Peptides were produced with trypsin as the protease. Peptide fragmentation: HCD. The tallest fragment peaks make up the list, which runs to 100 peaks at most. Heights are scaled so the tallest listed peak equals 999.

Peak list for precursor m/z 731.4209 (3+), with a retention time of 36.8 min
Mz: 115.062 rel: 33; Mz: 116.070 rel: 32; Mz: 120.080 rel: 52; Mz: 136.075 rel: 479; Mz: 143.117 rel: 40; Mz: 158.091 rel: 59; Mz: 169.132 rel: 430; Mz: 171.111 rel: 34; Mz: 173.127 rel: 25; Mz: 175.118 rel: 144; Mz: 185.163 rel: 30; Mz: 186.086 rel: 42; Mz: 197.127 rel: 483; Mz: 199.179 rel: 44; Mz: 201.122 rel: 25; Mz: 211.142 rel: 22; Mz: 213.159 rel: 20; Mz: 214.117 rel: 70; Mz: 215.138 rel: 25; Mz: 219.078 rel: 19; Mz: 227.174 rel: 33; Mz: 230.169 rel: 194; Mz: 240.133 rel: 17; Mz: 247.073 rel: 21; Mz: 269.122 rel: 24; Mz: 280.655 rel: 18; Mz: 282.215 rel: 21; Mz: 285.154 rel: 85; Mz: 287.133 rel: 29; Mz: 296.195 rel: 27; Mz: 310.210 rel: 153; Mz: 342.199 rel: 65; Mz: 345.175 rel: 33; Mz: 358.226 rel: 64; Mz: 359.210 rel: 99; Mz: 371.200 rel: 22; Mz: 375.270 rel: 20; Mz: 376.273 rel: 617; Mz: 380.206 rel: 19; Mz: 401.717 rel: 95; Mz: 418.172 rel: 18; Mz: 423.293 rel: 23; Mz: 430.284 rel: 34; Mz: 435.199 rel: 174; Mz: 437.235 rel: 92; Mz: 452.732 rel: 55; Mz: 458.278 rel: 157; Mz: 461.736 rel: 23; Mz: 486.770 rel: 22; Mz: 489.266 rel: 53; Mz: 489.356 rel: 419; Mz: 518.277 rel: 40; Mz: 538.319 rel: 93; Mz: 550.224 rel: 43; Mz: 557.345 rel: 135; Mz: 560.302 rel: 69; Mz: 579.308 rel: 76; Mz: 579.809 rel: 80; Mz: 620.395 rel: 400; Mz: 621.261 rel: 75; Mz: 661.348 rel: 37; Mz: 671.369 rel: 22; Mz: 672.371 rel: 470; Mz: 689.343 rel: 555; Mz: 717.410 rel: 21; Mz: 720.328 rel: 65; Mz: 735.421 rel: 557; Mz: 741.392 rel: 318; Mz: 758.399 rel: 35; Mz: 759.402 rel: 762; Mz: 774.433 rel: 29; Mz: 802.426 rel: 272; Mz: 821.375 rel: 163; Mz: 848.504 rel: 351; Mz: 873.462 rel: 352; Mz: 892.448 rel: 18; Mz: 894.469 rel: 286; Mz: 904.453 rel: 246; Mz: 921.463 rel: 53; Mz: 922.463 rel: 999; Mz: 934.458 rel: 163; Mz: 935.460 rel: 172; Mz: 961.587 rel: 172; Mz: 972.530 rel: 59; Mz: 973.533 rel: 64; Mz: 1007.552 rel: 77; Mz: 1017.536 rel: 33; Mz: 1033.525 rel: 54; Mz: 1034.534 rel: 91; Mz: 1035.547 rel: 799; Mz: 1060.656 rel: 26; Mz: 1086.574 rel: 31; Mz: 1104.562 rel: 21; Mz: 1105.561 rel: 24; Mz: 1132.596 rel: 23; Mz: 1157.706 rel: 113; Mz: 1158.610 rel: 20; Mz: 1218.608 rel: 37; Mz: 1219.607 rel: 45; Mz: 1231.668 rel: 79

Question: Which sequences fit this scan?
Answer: [TMT6plex]-EVVDSYLPVILDMIK[TMT6plex] (prob. 0.99)

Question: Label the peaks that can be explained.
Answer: 136.075 [imm Y], 169.132 [internal PV-CO], 185.163 [internal VI-CO], 197.127 [internal PV], 199.179 [internal IL-CO], 211.142 [internal LP], 213.159 [internal VI], 219.078 [internal DM-CO], 227.174 [internal IL], 230.169 [cleaved tag], 247.073 [internal DM], 310.210 [internal LPV], 342.199 [internal ILD], 359.210 [b1], 376.273 [y1], 423.293 [internal LPVI], 430.284 [a2], 458.278 [b2], 489.356 [y2], 538.319 [internal PVILD], 557.345 [b3], 620.395 [y3], 672.371 [b4], 717.410 [y4-H2O], 735.421 [y4], 741.392 [b5-H2O], 759.402 [b5], 848.504 [y5], 894.469 [a6], 904.453 [b6-H2O], 922.463 [b6], 961.587 [y6], 1007.552 [a7], 1017.536 [b7-H2O], 1035.547 [b7], 1060.656 [y7], 1132.596 [b8], 1157.706 [y8], 1231.668 [b9]
Likely co-fragmented peptide: [TMT6plex]-QMAEIAVNAVLTVADMER, 3+, precursor 730.72. Ions: 175.118 [y1], 435.199 [y3], 489.266 [b2], 550.224 [y4], 560.302 [b3], 621.261 [y5], 689.343 [b4], 720.328 [y6], 802.426 [b5], 821.375 [y7], 873.462 [b6], 934.458 [y8], 972.530 [b7], 1033.525 [y9], 1086.574 [b8], 1104.562 [y10], 1218.608 [y11]